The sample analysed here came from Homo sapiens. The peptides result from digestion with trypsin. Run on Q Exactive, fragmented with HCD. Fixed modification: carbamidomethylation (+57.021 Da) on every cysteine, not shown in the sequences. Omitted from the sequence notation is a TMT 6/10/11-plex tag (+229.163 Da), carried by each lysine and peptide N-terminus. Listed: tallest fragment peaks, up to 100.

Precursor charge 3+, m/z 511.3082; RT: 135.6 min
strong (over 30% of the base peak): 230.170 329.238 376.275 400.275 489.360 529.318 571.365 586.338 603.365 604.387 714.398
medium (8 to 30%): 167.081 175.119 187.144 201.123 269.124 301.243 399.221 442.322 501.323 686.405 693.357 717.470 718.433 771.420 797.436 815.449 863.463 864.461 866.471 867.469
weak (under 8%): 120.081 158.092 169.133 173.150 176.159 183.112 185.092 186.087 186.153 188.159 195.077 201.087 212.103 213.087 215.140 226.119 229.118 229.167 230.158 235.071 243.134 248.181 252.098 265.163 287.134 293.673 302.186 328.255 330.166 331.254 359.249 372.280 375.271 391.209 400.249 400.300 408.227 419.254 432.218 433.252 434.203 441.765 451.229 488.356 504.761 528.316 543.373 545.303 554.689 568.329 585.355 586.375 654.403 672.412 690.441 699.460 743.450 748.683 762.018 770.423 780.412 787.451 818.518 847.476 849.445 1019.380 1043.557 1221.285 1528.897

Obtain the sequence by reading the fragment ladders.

Precursor neutral mass is 1530.903 Da (m/z 511.3082, charge state 3+).

y fragments, read from the C-terminus, starting with one water and one proton (19.018):
y1 376.275: +357.257 = K(+229.16)
y2 489.360: +113.085 = L/I
y3 604.387: +115.027 = D
y4 717.470: +113.083 = L/I
y5 818.518: +101.048 = T
Beyond the last y ion, up to the whole peptide (MH+): 713.39 = residues not identified by this step

Here is the b series, read from the N-terminus and starting from a proton (1.007):
b1 329.238: +328.231 = V with the terminal +229.16
b2 400.275: +71.037 = A
b3 529.318: +129.043 = E
b4 586.338: +57.020 = G
b5 714.398: +128.060 = Q
b6 815.449: +101.051 = T
b8 1043.557: +228.108 = possibly D + L/I, or E + V, or M + P (order not shown)
Between the last b ion and the whole peptide (MH+ - H2O): 470.34 = possibly K(+229.16) + L/I (order not shown)

The matching sequence is VAEGQTLDLK, which has a calculated mass of 1530.902 Da. The steps do not tell L from I, so the letters chosen there are not shown by the ladders.

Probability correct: 0.99
Interpreted peaks: [(376.28, "y1"), (489.36, "y2"), (604.39, "y3"), (717.47, "y4"), (818.52, "y5"), (329.24, "b1"), (400.28, "b2"), (529.32, "b3"), (586.34, "b4"), (714.40, "b5"), (815.45, "b6"), (1043.56, "b8"), (359.25, "y1-NH3"), (586.38, "y3-H2O"), (699.46, "y4-H2O"), (568.33, "b4-H2O"), (797.44, "b6-H2O"), (301.24, "a1"), (372.28, "a2"), (501.32, "a3"), (686.41, "a5"), (787.45, "a6"), (158.09, "internal GQ-CO"), (186.09, "internal GQ"), (187.14, "internal TL-CO"), (201.09, "internal AE"), (201.12, "internal LD-CO"), (215.14, "internal TL"), (229.12, "internal LD"), (269.12, "internal GQT-H2O"), (287.13, "internal GQT"), (330.17, "internal TLD"), (230.17, "tag ion")]